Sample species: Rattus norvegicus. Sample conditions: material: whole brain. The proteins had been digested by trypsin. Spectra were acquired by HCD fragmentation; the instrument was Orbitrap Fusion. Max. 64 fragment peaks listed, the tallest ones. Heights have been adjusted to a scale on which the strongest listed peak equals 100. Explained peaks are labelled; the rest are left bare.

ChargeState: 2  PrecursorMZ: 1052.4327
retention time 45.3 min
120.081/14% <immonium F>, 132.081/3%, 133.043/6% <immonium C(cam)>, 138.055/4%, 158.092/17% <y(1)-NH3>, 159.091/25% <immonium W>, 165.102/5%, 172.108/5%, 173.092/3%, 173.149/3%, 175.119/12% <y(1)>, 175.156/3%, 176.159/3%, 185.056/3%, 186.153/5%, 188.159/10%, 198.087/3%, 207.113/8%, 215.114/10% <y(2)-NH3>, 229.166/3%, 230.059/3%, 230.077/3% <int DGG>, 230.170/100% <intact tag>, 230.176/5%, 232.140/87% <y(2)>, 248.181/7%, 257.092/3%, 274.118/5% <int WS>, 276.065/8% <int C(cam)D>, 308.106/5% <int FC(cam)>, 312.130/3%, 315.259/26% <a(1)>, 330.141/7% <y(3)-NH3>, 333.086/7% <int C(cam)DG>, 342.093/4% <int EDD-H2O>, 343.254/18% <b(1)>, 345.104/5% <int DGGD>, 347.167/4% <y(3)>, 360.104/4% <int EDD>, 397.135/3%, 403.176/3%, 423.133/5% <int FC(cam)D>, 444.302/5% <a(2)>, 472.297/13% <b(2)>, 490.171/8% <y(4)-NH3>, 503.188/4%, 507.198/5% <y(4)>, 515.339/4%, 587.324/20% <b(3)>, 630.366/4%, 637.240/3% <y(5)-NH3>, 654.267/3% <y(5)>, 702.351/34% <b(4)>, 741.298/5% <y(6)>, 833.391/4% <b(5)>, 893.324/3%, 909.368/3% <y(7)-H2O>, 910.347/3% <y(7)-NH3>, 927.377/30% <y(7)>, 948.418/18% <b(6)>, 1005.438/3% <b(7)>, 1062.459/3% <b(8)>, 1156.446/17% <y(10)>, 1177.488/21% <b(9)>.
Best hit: (tmt)-IEDDMDGGDWSFC(cam)DGR
Chance of being right: 0.99
Chemical formula: C84[13C]4H127N22[15N]O33S2 | Mass error: -0.2 ppm | Matched intensity: 85% | Bonds covered: 15 of 15 | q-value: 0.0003 | Stretches of unproven order: none